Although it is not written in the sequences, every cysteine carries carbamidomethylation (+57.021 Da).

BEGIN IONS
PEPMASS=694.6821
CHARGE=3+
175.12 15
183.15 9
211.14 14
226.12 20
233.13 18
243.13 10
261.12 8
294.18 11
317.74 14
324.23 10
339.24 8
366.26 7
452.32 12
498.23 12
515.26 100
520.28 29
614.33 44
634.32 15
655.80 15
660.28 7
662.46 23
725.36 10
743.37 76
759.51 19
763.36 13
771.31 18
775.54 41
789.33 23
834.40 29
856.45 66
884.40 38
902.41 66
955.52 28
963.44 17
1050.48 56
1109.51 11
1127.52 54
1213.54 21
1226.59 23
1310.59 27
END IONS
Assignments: 175.12 (y1); 183.15 (internal-LP-CO); 211.14 (internal-LP); 226.12 (internal-PQ); 243.13 (internal-EL); 498.23 (y4-NH3); 515.26 (y4); 614.33 (y5); 660.28 (b5); 725.36 (y6-H2O); 743.37 (y6); 771.31 (b6-H2O); 789.33 (b6); 856.45 (y7); 884.40 (b7-H2O); 902.41 (b7); 955.52 (y8); 1109.51 (b9-H2O); 1127.52 (b9); 1226.59 (b10)
Possible identities:
#1 EYMVHELPQVLEVPQDR	almost certain
Modified residues: none
Formula: C92H144N24O29S
Intensity explained: 62%
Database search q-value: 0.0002
From protein: Constitutive coactivator of PPAR-gamma-like protein 1 isoform X1 (LOC113502610, A0A7E5WH63)
Protein's organism: Trichoplusia ni

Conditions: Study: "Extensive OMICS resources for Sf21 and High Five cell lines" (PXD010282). Organisms in this study: Spodoptera frugiperda and Trichoplusia ni. Sample conditions: strain: High Five; material: cells; extract: tryptic peptides, high pH reversed-phase prefractionated; method: MaxQuant Andromeda peak list, HCD FTMS. Enzymatic digestion was performed using trypsin. Note that fragments of known charge are reported as if singly charged.